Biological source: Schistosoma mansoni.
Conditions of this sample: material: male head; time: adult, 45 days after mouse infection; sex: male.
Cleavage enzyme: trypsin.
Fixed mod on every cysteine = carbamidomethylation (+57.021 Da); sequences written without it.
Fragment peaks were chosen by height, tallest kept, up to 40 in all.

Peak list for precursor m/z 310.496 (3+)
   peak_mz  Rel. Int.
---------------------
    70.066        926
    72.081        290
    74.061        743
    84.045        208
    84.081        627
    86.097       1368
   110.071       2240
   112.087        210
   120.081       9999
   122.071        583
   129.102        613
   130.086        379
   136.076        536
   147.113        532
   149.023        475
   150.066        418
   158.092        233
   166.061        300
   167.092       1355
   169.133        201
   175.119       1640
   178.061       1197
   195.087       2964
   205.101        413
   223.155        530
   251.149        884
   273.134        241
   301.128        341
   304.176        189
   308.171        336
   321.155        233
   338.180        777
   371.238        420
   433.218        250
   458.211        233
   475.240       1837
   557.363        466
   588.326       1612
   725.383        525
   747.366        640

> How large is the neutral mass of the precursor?
Taking the proton mass 1.00728 off the m/z and then multiplying by 3 gives 928.466 Da.

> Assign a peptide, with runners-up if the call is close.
{"FGHLHYR": "high"}

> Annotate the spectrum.
86.097 is immonium L/I | 110.071 is immonium H | 112.087 is immonium R-NH3 | 120.081 is immonium F | 136.076 is immonium Y | 158.092 is y1-NH3 | 167.092 is int(GH-CO) | 175.119 is y1 | 195.087 is int(GH) | 223.155 is int(HL-CO) | 251.149 is int(HL) | 273.134 is int(HY-CO) | 301.128 is int(HY) | 308.171 is int(GHL) | 321.155 is y2-NH3 | 338.180 is y2 | 458.211 is y3-NH3 | 475.240 is y3 | 588.326 is y4 | 725.383 is y5

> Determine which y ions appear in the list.
y1, y2, y3, y4 and y5.

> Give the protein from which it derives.
Cytochrome b-c1 complex subunit 8 (G4VIZ2), residues 3 to 9.